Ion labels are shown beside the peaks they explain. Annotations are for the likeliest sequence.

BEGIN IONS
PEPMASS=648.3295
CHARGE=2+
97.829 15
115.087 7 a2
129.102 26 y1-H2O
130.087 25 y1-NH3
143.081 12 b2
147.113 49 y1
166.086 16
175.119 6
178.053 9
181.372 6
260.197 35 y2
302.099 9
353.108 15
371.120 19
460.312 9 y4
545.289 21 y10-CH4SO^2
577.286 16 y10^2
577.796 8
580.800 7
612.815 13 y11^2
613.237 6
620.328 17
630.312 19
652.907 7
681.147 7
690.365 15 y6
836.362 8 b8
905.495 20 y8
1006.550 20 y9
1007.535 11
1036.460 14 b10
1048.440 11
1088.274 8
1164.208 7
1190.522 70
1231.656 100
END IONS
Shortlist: {"AAM[+15.9949]TSKDDSILK": "confident"}
Formula: C53H94N14O21S; Theoretical neutral mass: 1294.6439 Da; Explained intensity: 44%; Cleavages seen: 8 of 11; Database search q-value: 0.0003; Neutral mass: 1294.644 Da; Order not shown by the fragments: S5-K6, S9-I10

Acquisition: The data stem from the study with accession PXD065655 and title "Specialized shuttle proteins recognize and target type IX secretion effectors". The sample originates from Flavobacterium johnsoniae. Experimental condition: strain: CJ1827 (streptomycin-resistant derivative of ATCC 17061); material: cell lysate; medium: Casitone Yeast Extract (CYE); extract: anti-GFP co-immunoprecipitation after DSSO cross-linking. Digestion enzyme: trypsin. Data acquired on Q Exactive Plus. The peak lists were processed by MaxQuant, which moves fragments of known charge to their 1+ m/z.